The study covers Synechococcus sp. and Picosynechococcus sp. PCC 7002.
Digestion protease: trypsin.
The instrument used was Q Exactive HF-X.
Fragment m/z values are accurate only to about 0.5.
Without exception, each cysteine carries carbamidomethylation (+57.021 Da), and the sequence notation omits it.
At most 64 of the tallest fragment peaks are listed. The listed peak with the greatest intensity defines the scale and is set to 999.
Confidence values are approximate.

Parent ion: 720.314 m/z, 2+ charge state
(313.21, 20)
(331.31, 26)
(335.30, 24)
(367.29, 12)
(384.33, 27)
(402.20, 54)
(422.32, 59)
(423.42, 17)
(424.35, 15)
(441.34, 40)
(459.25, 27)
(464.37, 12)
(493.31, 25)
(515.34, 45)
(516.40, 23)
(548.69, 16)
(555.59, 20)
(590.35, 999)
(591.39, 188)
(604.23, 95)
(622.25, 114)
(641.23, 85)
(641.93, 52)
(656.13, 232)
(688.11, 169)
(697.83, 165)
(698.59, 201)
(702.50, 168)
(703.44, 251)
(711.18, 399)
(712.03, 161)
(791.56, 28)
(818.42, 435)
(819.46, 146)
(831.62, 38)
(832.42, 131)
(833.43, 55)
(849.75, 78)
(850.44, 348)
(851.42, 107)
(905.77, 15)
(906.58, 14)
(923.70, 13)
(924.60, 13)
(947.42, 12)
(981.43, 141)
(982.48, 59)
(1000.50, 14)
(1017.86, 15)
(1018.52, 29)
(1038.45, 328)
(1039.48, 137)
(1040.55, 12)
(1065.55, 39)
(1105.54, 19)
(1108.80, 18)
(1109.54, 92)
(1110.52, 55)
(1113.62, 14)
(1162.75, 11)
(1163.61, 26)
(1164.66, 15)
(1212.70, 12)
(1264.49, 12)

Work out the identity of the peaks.
b4 = 331.31; y2 = 335.30; b5-H2O = 384.33; b5 = 402.20; y3 = 422.32; y3 isotope = 423.42; b6-H2O = 441.34; b6 = 459.25; y4 = 493.31; y5 = 590.35; y5 isotope = 591.39; b7-H2O = 604.23; b7 = 622.25; y12++ = 641.23; y6 = 703.44; p-H2O++ = 711.18; y7 = 818.42; y7 isotope = 819.46; b9-H2O = 832.42; b9-H2O isotope = 833.43; b9 = 850.44; b9 isotope = 851.42; b10 = 947.42; y8 = 981.43; y8 isotope = 982.48; b11-H2O = 1000.50; b11 = 1018.52; y9 = 1038.45; y9 isotope = 1039.48; b12 = 1105.54; y10 = 1109.54; y10 isotope = 1110.52

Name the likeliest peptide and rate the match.
1. SAGDAGYDLPASCR | 0.99

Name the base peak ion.
What appears at m/z 590.35 is y5, namely the last 5 residues (PASCR), charge 1+.

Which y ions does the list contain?
y2, y3, y4, y5, y6, y7, y8, y9, y10 and y12.

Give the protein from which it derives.
Ferredoxin-1 (petF, P31965, Picosynechococcus sp.), residues 28 to 41.